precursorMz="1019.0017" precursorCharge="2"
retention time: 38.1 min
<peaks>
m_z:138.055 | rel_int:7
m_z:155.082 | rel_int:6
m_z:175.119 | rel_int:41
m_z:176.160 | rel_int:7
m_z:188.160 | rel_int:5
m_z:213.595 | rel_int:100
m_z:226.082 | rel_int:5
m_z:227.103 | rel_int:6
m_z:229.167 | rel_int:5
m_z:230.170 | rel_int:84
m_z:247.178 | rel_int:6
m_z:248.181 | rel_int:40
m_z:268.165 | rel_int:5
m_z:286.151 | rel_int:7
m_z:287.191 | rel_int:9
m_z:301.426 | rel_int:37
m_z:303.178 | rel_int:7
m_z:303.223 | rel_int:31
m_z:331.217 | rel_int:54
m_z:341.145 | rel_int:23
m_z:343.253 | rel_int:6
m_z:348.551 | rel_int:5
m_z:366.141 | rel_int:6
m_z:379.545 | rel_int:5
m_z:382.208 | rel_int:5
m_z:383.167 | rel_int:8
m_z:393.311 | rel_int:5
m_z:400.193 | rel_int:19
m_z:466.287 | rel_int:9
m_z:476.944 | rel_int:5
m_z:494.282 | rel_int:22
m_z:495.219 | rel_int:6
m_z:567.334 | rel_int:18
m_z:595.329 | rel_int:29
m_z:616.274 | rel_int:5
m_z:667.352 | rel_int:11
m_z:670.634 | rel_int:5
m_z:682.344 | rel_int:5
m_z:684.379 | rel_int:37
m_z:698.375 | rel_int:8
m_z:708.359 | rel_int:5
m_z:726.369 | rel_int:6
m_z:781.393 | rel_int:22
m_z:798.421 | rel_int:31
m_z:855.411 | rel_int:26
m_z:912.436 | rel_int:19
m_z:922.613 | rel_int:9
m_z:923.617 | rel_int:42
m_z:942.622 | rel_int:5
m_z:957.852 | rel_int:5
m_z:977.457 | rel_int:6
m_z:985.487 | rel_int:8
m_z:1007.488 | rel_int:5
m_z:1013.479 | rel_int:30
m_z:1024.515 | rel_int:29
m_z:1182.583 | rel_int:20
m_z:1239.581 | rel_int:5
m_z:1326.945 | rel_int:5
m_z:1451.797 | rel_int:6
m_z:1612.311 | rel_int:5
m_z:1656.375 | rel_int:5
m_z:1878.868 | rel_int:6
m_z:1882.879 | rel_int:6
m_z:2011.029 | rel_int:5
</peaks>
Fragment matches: y1 +R at 175.119; y2 +Q at 303.178; y6 at 684.379; y7 +N at 798.421; y9 +PE at 1024.515; y11 +GT at 1182.583; b1 +[TMT6plex]-T at 331.217; b2 +Y at 494.282; b3 +T at 595.329; b4 +M at 726.369; b5 +E at 855.411; b6 +G at 912.436; b7 +T at 1013.479; b9 +PE at 1239.581; y2-NH3 at 286.151; y3-NH3 at 400.193; y6-NH3 at 667.352; y7-NH3 at 781.393; y9-NH3 at 1007.488; b4-H2O at 708.359; a1 at 303.223; a2 at 466.287; a3 at 567.334; a4 at 698.375; a7 at 985.487; int PG at 155.082; int PE at 227.103; int PGI at 268.165; int PEN at 341.145; int NPGI at 382.208; int PENPG at 495.219; tag ion at 230.170
Call: [TMT6plex]-TYTMEGTPENPGINQR
Confidence: 0.99
Mods: a TMT 6/10/11-plex tag on the N-terminus
Formula: C83[13C]4H138N23[15N]O30S
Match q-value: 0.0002
Protein match: Kinesin-like protein KIFC3 (Kifc3, O35231)
Residues: 533-548
Species: Mus musculus
Precursor neutral mass: 2035.989 Da

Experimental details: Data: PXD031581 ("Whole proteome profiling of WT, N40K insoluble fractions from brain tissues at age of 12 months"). The sample was obtained from Mus musculus. Sample details: run type: fraction series; material: hippocampus; time: 12 months of age; extract: RIPA-insoluble fraction (8 M urea, 2% SDS); tmt mix: wild type and N40K transgenic; fraction: 30. Protein digestion was performed with trypsin. Setup: Q Exactive HF, HCD.